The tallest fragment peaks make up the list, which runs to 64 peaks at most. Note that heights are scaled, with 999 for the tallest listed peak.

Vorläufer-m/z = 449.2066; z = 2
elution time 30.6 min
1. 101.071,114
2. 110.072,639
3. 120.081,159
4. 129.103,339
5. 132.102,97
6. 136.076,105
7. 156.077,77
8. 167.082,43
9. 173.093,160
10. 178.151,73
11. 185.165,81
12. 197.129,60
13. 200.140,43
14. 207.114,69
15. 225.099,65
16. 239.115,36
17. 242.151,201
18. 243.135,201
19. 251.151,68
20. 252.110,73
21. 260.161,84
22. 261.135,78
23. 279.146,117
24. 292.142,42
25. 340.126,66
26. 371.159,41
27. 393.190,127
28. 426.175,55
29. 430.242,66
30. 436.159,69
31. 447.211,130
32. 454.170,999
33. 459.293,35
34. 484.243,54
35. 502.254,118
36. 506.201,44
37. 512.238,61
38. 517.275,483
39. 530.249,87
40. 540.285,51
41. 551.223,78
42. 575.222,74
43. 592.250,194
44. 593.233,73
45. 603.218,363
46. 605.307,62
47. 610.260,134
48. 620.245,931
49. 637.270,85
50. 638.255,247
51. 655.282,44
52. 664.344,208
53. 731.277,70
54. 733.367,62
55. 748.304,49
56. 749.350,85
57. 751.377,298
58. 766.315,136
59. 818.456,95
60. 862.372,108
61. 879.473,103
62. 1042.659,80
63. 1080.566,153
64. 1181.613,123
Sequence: HSDNPSQL
Reliability: 0.99
PTMs: none | Precursor error: -0.2 ppm | Backbone bonds with an ion: 6 of 7 | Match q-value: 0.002 | From protein: 3-keto-steroid reductase/17-beta-hydroxysteroid dehydrogenase 7 (HSD17B7, P56937) | Residues: 159-166 | Neutral mass: 896.399 Da | Order not fixed by the main ion series: H1-S2
Labelled peaks:
1. 101.071,114 [imm Q]
2. 110.072,639 [imm H]
3. 120.081,159 [none]
4. 129.103,339 [none]
5. 132.102,97 [y1]
6. 136.076,105 [none]
7. 156.077,77 [none]
8. 167.082,43 [none]
9. 173.093,160 [none]
10. 178.151,73 [none]
11. 185.165,81 [none]
12. 197.129,60 [none]
13. 200.140,43 [none]
14. 207.114,69 [none]
15. 225.099,65 [b2]
16. 239.115,36 [none]
17. 242.151,201 [y2-H2O]
18. 243.135,201 [y2-NH3]
19. 251.151,68 [none]
20. 252.110,73 [none]
21. 260.161,84 [y2]
22. 261.135,78 [none]
23. 279.146,117 [none]
24. 292.142,42 [none]
25. 340.126,66 [b3]
26. 371.159,41 [none]
27. 393.190,127 [none]
28. 426.175,55 [a4]
29. 430.242,66 [none]
30. 436.159,69 [b4-H2O]
31. 447.211,130 [none]
32. 454.170,999 [b4]
33. 459.293,35 [none]
34. 484.243,54 [none]
35. 502.254,118 [none]
36. 506.201,44 [none]
37. 512.238,61 [none]
38. 517.275,483 [none]
39. 530.249,87 [none]
40. 540.285,51 [y5-H2O]
41. 551.223,78 [b5]
42. 575.222,74 [none]
43. 592.250,194 [none]
44. 593.233,73 [none]
45. 603.218,363 [none]
46. 605.307,62 [none]
47. 610.260,134 [a6]
48. 620.245,931 [b6-H2O]
49. 637.270,85 [none]
50. 638.255,247 [b6]
51. 655.282,44 [none]
52. 664.344,208 [none]
53. 731.277,70 [none]
54. 733.367,62 [none]
55. 748.304,49 [b7-H2O]
56. 749.350,85 [none]
57. 751.377,298 [none]
58. 766.315,136 [b7]
59. 818.456,95 [none]
60. 862.372,108 [none]
61. 879.473,103 [none]
62. 1042.659,80 [none]
63. 1080.566,153 [none]
64. 1181.613,123 [none]

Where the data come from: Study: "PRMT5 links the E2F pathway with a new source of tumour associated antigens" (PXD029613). The sample analysed here came from Homo sapiens. The sample: strain: HCT116; material: colon cancer cells. The peptides were measured without protease digestion. Instrument of acquisition: Orbitrap Fusion Lumos.